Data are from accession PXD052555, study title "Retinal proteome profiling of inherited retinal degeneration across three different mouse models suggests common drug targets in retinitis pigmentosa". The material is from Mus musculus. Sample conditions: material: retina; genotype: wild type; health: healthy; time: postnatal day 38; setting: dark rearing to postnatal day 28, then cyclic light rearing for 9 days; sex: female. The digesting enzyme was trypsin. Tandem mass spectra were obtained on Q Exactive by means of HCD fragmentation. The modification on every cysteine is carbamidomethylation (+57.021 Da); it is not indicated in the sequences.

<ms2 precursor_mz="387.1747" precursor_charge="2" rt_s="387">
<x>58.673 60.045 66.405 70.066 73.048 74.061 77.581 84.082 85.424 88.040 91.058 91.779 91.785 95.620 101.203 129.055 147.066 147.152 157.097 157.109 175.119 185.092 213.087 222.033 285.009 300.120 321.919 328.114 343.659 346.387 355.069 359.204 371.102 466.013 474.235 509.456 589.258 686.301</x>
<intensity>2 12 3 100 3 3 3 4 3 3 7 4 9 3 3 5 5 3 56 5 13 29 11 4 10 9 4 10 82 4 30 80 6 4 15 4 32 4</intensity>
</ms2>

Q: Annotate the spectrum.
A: {"y1 +R": 175.119, "y3 +PS": 359.204, "y4 +D": 474.235, "y5 +D": 589.258, "y6^2 +P": 343.659, "b2 +SP": 185.092, "b3 +D": 300.120, "y1-H2O": 157.109, "a1": 60.045, "a2": 157.097, "int. PD": 213.087, "int. PDD": 328.114, "P immonium": 70.066, "D immonium": 88.040}

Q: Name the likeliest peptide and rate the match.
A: {"SPDDPSR": "firm"}

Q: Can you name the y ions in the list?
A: y1, y3, y4, y5 and y6.